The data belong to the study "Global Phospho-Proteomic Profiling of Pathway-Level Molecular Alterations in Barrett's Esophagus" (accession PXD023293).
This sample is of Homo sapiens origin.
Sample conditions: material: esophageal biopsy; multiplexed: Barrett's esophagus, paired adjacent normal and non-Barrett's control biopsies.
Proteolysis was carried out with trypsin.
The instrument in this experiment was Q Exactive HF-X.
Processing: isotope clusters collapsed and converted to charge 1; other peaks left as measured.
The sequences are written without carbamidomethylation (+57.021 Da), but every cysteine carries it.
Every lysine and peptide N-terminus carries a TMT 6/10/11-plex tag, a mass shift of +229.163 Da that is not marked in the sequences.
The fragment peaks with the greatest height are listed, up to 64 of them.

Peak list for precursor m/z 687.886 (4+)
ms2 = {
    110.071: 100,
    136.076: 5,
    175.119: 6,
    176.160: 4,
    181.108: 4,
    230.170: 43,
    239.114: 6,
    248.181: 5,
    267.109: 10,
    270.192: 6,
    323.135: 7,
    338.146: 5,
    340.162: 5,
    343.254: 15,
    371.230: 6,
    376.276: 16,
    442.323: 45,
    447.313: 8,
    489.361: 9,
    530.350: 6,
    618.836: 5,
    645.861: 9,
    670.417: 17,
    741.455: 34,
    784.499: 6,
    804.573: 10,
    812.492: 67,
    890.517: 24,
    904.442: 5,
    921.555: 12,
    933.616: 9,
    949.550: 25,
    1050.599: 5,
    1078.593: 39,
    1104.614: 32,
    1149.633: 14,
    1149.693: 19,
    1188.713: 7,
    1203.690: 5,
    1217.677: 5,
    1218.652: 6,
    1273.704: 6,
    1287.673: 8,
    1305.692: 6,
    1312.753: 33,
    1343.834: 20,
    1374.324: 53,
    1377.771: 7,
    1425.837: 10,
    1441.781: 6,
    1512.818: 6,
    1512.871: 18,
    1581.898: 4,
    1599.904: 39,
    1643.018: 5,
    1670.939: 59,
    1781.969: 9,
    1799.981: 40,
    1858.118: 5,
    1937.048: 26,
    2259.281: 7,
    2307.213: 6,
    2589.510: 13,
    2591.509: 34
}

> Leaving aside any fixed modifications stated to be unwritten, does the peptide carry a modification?
No, nothing to report.

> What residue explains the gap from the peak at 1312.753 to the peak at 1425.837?
The gap is 113.084, which matches leucine or isoleucine (L/I), residue mass 113.084.

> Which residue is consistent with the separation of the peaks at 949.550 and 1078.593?
Gap of 129.043 observed, consistent with residue mass 129.043 for glutamate (E).

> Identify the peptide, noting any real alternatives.
LVPMAAHEASSLYSEEKAK [secure, 99%]

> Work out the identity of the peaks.
110.071 [Imm-H]; 812.492 [b6]; 1670.939 [y11]; 442.323 [b2]; 230.170 [intact tag]; 1799.981 [y12]; 1078.593 [b8]; 1599.904 [y10]; 741.455 [b5]; 1312.753 [y7]; 1937.048 [y13]; 949.550 [b7]; 1149.693 [y6]; 1512.871 [y9]; 670.417 [b4]; 376.276 [y1]; 343.254 [b1]; 1149.633 [b9]; 921.555 [a7]; 1425.837 [y8]; 267.109 [int. HE]; 804.573 [y3]; 933.616 [y4]; 1781.969 [y12-H2O]; 447.313 [y2]; 1305.692 [b11-H2O]; 1218.652 [b10-H2O]; 784.499 [a6]; 2307.213 [y17]; 239.114 [int. HE-CO]; 136.076 [Imm-Y]; 338.146 [int. AHE]; 1050.599 [a8]; 618.836 [b10++]; 1581.898 [y10-H2O]